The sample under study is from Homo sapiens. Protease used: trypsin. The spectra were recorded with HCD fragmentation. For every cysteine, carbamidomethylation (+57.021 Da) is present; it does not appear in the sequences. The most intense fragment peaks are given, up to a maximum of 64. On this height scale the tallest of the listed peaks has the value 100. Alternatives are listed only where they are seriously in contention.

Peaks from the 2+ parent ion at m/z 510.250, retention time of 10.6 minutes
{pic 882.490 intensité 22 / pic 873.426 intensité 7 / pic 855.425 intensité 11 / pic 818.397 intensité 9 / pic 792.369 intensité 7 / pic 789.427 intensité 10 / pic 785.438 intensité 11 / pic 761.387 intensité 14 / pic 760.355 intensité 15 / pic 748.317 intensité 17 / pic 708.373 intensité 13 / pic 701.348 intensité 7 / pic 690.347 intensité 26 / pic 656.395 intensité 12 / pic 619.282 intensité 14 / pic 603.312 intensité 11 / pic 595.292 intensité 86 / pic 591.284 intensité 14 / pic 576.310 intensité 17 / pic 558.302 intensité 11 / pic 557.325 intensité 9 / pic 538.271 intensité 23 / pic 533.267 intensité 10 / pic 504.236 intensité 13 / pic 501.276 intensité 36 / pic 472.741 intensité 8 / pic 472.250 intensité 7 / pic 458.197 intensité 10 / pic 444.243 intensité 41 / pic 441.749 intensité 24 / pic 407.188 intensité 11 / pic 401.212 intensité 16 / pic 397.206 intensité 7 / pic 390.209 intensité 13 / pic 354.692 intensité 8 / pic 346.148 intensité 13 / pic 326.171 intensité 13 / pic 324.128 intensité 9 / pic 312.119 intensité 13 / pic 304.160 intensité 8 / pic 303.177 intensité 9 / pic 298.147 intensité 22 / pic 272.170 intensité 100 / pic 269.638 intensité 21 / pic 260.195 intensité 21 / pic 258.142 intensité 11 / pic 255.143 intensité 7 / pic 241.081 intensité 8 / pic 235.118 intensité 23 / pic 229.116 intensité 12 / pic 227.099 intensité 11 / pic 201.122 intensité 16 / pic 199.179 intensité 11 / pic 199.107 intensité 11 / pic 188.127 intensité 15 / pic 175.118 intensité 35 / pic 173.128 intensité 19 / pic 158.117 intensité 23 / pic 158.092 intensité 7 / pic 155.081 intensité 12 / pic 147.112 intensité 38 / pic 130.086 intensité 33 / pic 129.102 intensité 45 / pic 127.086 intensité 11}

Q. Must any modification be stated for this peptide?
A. Yes. Reportable: cyclisation to pyroglutamate on the N-terminus.

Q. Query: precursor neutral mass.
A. 1018.485 Da, from (m/z − 1.00728) × 2.

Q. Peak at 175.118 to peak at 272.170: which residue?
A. Gap: 97.052 | Match: proline (P) | Residue mass: 97.053

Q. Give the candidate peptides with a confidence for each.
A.
1) [Gln->pyro-Glu]-QEALGHEPR (99%)

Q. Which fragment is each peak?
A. 175.118 is y1+ | 272.170 is y2+ | 401.212 is y3+ | 538.271 is y4+ | 269.638 is y4++ | 595.292 is y5+ | 298.147 is y5++ | 708.373 is y6+ | 354.692 is y6++ | 390.209 is y7++ | 241.081 is b2+ | 312.119 is b3+ | 619.282 is b6+ | 748.317 is b7+ | 158.092 is y1-NH3+ | 255.143 is y2-NH3+ | 407.188 is b4-H2O+ | 591.284 is a6+ | 324.128 is internal GHE
Probably mixed in: HPEVLPAEK (2+), giving 147.112 is y1+ | 235.118 is b2+ | 444.243 is y4+ | 557.325 is y5+ | 576.310 is b5+ | 656.395 is y6+ | 785.438 is y7+ | 882.490 is y8+